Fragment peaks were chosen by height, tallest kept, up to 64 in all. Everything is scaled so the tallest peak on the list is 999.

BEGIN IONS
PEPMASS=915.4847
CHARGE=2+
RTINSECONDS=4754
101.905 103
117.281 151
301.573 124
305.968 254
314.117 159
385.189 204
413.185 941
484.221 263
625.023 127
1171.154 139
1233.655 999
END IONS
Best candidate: C[+39.9949]VAVALPFQLTPFLDR
Assignment confidence: weak, 40%
Observed mass: 1828.955 Da
Identified fragments: 314.117 = b3; 385.189 = a4; 413.185 = b4; 484.221 = b5; 1233.655 = y10

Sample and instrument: Sample source (organism): Homo sapiens. Proteolytic enzyme: trypsin. Acquired on Q Exactive HF.